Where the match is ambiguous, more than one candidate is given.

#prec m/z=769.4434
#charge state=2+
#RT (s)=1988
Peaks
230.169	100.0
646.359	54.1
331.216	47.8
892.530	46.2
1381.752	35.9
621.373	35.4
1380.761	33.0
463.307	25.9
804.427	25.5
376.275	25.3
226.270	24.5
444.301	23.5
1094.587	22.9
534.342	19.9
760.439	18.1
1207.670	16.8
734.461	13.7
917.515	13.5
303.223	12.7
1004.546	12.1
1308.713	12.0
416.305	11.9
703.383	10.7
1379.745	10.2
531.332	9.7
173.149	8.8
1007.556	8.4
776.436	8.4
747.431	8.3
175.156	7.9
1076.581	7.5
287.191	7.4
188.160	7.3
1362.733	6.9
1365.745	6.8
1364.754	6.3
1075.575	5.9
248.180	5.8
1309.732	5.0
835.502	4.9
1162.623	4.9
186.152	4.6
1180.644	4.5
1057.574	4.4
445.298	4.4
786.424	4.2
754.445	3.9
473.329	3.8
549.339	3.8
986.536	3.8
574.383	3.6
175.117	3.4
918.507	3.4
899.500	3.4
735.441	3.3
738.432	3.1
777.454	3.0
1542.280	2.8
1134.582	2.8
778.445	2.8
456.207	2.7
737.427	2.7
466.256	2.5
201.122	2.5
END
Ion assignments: 201.122: internal-IS, 230.169: cleaved tag, 303.223: a1, 331.216: b1, 376.275: y1, 416.305: a2, 444.301: b2, 445.298: y2-18, 463.307: y2, 531.332: b3, 534.342: y3, 621.373: y4, 646.359: b4, 703.383: b5, 734.461: y5, 760.439: precursor-18^2, 776.436: a6, 786.424: b6-18, 804.427: b6, 835.502: y6, 892.530: y7, 899.500: b7-18, 917.515: b7, 986.536: b8-18, 1004.546: b8, 1007.556: y8, 1057.574: b9-18, 1075.575: b9, 1076.581: y9-18, 1094.587: y9, 1162.623: b10, 1207.670: y10
Possible identities:
* (tmt)-TISDGTISASK(tmt) - 99%
Mods: a TMT 6/10/11-plex tag on the N-terminus and a TMT 6/10/11-plex tag on K11
Formula: C60[13C]8H118N14[15N]2O23
Calculated monoisotopic mass: 1536.8765 Da
Mass error: -2.8 ppm
Matched intensity: 71%
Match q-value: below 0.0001
Protein match: Formin-binding protein 1-like (FNBP1L, Q5T0N5)
Neutral mass: 1536.872 Da
Residues whose order the peaks leave open: none

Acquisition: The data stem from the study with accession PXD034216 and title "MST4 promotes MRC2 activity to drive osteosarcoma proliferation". The sample derives from Homo sapiens. Experimental condition: strain: SaOS-2; material: osteosarcoma cells; tmt mix: MST4 overexpression and empty vector control, three replicates each. Digestion protease: trypsin. Instrument used: Orbitrap Fusion. Fragmentation used: HCD.